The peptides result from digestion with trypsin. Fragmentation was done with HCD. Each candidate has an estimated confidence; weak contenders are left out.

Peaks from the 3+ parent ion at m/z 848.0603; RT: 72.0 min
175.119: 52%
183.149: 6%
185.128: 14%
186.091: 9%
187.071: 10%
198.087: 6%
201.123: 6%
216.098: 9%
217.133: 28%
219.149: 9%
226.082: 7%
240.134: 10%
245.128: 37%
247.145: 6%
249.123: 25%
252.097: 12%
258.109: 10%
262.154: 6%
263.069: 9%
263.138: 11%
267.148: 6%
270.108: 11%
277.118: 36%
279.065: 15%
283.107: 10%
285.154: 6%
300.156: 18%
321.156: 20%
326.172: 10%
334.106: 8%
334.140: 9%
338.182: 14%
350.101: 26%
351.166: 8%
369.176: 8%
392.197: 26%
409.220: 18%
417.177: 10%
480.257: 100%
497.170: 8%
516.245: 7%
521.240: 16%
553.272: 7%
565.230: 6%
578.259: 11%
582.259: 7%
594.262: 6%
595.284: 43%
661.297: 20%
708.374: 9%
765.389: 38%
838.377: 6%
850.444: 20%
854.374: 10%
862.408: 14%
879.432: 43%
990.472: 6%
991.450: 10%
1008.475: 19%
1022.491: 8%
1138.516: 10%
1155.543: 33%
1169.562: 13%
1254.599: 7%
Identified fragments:
y1	175.119
b2	185.128
int(AD)	187.071
int(TV)	201.123
int(VF-CO)	219.149
int(VF)	247.145
int(FE-CO)	249.123
int(DAA)	258.109
int(DM(ox))	263.069
int(FE)	277.118
int(NGI)	285.154
b3	300.156
y2-NH3	321.156
int(ADM(ox))	334.106
int(FEG)	334.140
y2	338.182
y3-NH3	392.197
y3	409.220
y4	480.257
y5-NH3	578.259
b5	594.262
y5	595.284
y6	708.374
y7	765.389
b7	854.374
y8-NH3	862.408
y8	879.432
y9-H2O	990.472
y9-NH3	991.450
y9	1008.475
y10-NH3	1138.516
y10	1155.543
Call: IADM(ox)FP(ox)FFEGTVFENGIDAAYR [70%]